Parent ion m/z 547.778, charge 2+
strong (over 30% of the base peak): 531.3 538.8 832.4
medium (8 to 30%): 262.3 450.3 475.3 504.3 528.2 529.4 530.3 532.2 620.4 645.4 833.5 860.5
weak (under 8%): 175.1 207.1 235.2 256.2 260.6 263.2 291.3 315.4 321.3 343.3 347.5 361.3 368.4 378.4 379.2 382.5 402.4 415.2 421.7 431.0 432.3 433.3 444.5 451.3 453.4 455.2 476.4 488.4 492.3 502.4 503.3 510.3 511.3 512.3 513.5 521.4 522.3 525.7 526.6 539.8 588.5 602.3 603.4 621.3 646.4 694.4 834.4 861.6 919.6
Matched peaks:
235.2,b2
291.3,y3
321.3,a3
361.3,y4-NH3
378.4,y4
432.3,b4-H2O
450.3,b4
451.3,b4 isotope
475.3,y5
476.4,y5 isotope
531.3,b5-H2O
532.2,b5-H2O isotope
538.8,p-H2O++
620.4,b6
621.3,b6 isotope
645.4,y7
646.4,y7 isotope
860.5,y9
861.6,y9 isotope
Peptide matches:
1) AYNTVAPSSGK, 99%
Modifications: none
Chemical formula: C47H75N13O17
Calculated mass: 1093.5404 Da
Share of listed intensity explained: 48%
Bonds covered: 5 of 10
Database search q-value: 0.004

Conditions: Species in the dataset: Bathymodiolus thermophilus and Bathymodiolus azoricus. The protease used was trypsin. MS2 resolution: low (0.5 m/z tolerance).